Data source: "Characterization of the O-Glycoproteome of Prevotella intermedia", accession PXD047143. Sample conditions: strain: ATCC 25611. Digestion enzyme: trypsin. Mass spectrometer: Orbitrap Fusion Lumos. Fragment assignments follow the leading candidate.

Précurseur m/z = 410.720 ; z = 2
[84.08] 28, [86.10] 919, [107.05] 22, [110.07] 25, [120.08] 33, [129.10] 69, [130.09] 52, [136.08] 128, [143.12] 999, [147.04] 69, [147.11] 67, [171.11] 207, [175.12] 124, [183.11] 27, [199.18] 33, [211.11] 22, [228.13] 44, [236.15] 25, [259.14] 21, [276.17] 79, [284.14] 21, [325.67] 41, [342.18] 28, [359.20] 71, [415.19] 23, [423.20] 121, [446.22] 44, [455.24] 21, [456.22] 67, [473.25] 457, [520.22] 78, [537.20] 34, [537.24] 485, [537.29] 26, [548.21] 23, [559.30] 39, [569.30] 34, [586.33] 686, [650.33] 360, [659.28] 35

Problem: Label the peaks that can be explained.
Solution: {"86.10": "Imm-L/I", "143.12": "a2", "171.11": "b2", "175.12": "y1", "228.13": "LN internal", "259.14": "y2-NH3", "276.17": "y2", "325.67": "y5++", "359.20": "y3-CH4SO", "423.20": "y3", "473.25": "y4-CH4SO", "520.22": "y4-NH3", "537.24": "y4", "586.33": "y5-CH4SO", "650.33": "y5"}

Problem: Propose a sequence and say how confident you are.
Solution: GLLNM(ox)TR
Confidence in the match: almost certain

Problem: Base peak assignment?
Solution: Peak at m/z 143.12, assigned a2: the first 2 residues (GL), charge 1+, minus CO.

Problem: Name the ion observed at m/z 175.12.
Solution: m/z 175.12, ion y1, the last residue (R), charge 1+.

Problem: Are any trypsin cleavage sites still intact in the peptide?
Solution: None.

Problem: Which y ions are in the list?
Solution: y1, y2, y3, y4 and y5.